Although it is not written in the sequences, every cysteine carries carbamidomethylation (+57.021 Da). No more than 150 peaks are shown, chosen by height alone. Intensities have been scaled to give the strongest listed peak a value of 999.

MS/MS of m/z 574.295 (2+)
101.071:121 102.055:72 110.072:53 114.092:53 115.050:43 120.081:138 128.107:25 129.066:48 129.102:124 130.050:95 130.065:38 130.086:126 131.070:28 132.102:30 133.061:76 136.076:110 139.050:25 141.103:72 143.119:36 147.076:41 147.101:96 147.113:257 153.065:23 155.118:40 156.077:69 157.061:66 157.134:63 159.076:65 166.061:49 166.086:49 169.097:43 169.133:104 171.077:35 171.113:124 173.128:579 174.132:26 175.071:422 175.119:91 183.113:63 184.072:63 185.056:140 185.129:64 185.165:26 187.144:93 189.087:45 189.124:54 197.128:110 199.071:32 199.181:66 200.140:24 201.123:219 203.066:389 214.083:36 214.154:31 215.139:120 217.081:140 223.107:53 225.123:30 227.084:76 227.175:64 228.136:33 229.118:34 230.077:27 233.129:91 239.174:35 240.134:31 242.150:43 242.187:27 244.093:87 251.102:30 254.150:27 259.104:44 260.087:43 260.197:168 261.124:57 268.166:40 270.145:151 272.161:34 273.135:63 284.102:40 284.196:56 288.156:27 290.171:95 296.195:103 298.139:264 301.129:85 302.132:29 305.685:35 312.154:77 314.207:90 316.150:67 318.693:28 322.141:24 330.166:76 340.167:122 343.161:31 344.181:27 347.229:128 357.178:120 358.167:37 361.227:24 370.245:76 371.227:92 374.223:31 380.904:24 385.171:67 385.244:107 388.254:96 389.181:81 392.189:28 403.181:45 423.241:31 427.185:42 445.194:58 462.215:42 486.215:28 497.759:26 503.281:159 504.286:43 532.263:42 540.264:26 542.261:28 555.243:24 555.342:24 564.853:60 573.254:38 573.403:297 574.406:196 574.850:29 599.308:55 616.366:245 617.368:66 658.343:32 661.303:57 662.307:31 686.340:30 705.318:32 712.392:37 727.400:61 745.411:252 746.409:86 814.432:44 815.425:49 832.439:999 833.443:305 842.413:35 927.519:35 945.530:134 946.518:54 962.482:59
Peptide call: DSLSELDQLK
Confidence: 99%
Elemental formula: C48H82N12O20 | Monoisotopic mass: 1146.5768 Da | Explained intensity: 42% | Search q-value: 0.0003
Fragment ions: 832.439 [y7]; 175.071 [a2]; 203.066 [b2]; 833.443 [y7 M+1]; 298.139 [b3-H2O]; 147.113 [y1]; 745.411 [y6]; 616.366 [y5]; 260.197 [y2]; 503.281 [y4]; 185.056 [b2-H2O]; 945.530 [y8]; 130.086 [y1-NH3]; 129.102 [y1-H2O]; 101.071 [immonium Q]; 357.178 [int(LDQ)]; 388.254 [y3]; 371.227 [y3-NH3]; 746.409 [y6 M+1]; 312.154 [int(LSE-H2O)]; 330.166 [int(LSE)]; 370.245 [y3-H2O]; 102.055 [immonium E]; 316.150 [b3]; 385.171 [b4-H2O]; 617.368 [y5 M+1]; 727.400 [y6-H2O]; 445.194 [int(SELD)]; 403.181 [b4]; 814.432 [y7-H2O]; 504.286 [y4 M+1]; 927.519 [y8-H2O]; 486.215 [int(ELDQ)]; 242.187 [y2-H2O]; 288.156 [a3]

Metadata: Digestion enzyme: trypsin. Acquisition: HCD on Q Exactive HF.